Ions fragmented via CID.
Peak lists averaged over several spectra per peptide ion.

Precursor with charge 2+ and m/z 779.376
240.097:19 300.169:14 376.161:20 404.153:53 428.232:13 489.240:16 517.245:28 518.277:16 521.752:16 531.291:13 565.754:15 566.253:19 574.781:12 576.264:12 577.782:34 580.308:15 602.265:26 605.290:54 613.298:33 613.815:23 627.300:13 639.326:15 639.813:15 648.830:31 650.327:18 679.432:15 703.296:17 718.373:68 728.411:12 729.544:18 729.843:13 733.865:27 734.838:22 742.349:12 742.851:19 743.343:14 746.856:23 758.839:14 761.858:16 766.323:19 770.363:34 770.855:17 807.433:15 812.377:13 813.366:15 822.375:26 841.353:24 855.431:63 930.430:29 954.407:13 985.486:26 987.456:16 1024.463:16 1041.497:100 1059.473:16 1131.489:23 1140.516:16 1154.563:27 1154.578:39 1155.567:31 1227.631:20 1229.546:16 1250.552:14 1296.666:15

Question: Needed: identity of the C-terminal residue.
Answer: Arginine, written R.

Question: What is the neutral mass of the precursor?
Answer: The neutral mass is 1556.737 Da, from (m/z − 1.00728) × 2.

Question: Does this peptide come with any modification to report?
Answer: Yes, report carbamidomethylation on C2.

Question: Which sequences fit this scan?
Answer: TC[Carbamidomethyl]AAIGEHLSQNTR
ID confidence: 99%

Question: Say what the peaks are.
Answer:
m/z 376.16: a4
m/z 404.15: b4
m/z 428.23: y7^2
m/z 489.24: a5
m/z 517.25: b5
m/z 518.28: y4
m/z 576.26: b11-NH3^2
m/z 577.78: y10^2
m/z 605.29: y5
m/z 613.30: y11^2
m/z 639.81: y12-H2O^2
m/z 648.83: y12^2
m/z 703.30: b7
m/z 718.37: y6
m/z 770.36: parent-H2O^2
m/z 770.86: parent-NH3^2
m/z 855.43: y7
m/z 1024.46: y9-NH3
m/z 1041.50: y9
m/z 1154.58: y10
m/z 1155.57: y10 13C
m/z 1296.67: y12

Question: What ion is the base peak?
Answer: The identity of the m/z 1041.497 peak is y9: the last 9 residues (GEHLSQNTR), charge 1+.